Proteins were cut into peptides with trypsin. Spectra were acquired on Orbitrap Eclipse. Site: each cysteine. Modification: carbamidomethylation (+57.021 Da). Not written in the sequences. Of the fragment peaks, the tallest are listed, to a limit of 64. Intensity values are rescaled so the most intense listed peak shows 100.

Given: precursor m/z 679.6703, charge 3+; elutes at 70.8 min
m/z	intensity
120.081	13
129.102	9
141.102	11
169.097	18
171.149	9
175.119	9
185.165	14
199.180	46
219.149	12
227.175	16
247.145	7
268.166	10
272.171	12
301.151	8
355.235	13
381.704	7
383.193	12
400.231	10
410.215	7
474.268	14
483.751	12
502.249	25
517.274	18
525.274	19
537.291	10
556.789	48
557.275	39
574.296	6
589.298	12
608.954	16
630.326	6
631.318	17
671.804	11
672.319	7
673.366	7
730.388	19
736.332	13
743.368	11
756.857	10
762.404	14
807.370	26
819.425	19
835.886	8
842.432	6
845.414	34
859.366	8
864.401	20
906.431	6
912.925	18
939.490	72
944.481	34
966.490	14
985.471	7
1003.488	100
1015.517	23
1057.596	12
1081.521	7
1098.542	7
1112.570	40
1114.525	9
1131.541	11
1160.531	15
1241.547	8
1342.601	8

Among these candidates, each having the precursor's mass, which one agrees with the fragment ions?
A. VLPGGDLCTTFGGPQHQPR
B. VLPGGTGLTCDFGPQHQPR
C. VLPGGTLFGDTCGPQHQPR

B, that is, VLPGGTGLTCDFGPQHQPR. Count of matched b and y ions: 12 for A, 19 for B and 13 for C.

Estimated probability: 0.99
Assignments:
807.370 y14++
864.401 y16++
819.425 y7
912.925 y17++
608.954 y17+++
966.490 y8
185.165 a2
762.404 y6
120.081 imm. F
272.171 y2
483.751 y8++
671.804 y11++
756.857 y13++
400.231 y3
537.291 y4
268.166 int LPG
175.119 y1
1241.547 y10
835.886 y15++
1342.601 y11
410.215 y7++
1081.521 y9
381.704 y6++
Another precursor seems to contribute: VFPAVDVNPSGTR (2+), giving b2 247.145, y5 517.274, y6 631.318, y7 730.388, y8 845.414, b9 939.490, y9 944.481, y10 1015.517, y11 1112.570